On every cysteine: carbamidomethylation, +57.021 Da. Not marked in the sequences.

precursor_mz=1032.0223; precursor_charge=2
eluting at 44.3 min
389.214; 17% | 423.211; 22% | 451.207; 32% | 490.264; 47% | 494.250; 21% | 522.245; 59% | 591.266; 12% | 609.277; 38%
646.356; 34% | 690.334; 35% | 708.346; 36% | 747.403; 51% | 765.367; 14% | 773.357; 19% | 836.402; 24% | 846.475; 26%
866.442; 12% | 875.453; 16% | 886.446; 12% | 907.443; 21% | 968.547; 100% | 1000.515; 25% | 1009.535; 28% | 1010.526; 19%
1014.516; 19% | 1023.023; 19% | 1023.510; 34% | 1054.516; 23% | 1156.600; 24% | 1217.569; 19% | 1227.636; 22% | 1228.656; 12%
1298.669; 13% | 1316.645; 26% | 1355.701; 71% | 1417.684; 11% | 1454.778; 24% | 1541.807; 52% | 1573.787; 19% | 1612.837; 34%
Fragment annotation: 389.214 is y3 +NQK; 490.264 is y4 +T; 646.356 is y6 +GV; 747.403 is y7 +T; 846.475 is y8 +V; 1009.535 is y9 +Y; 1156.600 is y10 +F; 1227.636 is y11 +A; 1298.669 is y12 +A; 1355.701 is y13 +G; 1454.778 is y14 +V; 1541.807 is y15 +S; 1612.837 is y16 +A; 875.453 is y17^2+ +H; 451.207 is b4; 522.245 is b5 +A; 609.277 is b6 +S; 708.346 is b7 +V; 765.367 is b8 +G; 836.402 is b9 +A; 907.443 is b10 +A; 1054.516 is b11 +F; 1217.569 is b12 +Y; 1316.645 is b13 +V; 1417.684 is b14 +T; 1573.787 is b16 +GV; 866.442 is y17-H2O^2+; 591.266 is b6-H2O; 690.334 is b7-H2O; 423.211 is a4; 494.250 is a5; 1023.023 is p-H2O^2+; 1023.510 is p-NH3^2+
Putative IDs:
1) GQQHASVGAAFYVTGVTNQK [99%]
Modifications: none
Chemical formula: C90H139N27O29
Monoisotopic mass: 2062.0232 Da
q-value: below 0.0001
Order not shown by the fragments: G1-Q3, G15-V16, N18-K20

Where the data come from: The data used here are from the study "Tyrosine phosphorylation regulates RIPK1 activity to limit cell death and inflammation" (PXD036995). This sample is of Homo sapiens origin. Sample conditions: strain: HEK293T; material: cells; genotype: overexpression of Flag-tagged human RIPK1; treatment: anti-Flag pull-down of Flag-RIPK1; extract: anti-Flag immunoprecipitate, in-gel tryptic digest. Proteins were digested with trypsin. Data were collected with HCD fragmentation on Orbitrap Fusion.